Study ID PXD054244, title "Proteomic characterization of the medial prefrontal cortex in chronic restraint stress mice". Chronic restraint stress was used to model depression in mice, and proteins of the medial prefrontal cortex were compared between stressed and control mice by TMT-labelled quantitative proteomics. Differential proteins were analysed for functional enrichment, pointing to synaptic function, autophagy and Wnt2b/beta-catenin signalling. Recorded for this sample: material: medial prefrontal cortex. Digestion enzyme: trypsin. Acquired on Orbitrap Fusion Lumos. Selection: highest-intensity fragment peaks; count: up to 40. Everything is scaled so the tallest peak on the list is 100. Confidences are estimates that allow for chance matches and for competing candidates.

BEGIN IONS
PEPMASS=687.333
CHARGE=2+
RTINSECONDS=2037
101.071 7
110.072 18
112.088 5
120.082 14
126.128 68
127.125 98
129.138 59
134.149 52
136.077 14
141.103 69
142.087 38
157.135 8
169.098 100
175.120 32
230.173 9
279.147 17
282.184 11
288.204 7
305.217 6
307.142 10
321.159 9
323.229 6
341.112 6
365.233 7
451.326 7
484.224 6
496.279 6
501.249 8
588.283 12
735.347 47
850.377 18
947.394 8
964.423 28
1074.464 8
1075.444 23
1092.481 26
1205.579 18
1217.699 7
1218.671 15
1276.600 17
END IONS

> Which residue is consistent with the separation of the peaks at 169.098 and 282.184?
Observed 113.086, residue mass 113.084, matched to leucine or isoleucine (L/I).

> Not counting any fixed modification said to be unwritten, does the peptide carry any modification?
No, nothing to report.

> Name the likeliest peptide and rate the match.
PAIQNDFSYYR, confident

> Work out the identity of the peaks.
y1 at 175.120, y3 at 501.249, y4 at 588.283, y5 at 735.347, y6 at 850.377, y7 at 964.423, y8 at 1092.481, y9 at 1205.579, y10 at 1276.600, b2 at 169.098, b3 at 282.184, y2-17 at 321.159, y3-17 at 484.224, y7-17 at 947.394, y8-18 at 1074.464, y8-17 at 1075.444, a2 at 141.103, Imm-Q at 101.071, Imm-R-17 at 112.088, Imm-F at 120.082, Imm-Y at 136.077

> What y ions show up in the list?
y1, y3, y4, y5, y6, y7, y8, y9 and y10.

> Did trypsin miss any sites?
None were missed.

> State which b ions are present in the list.
b2 and b3.

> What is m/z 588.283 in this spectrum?
mz=588.283; ion=y4; description=the last 4 residues (SYYR), charge 1+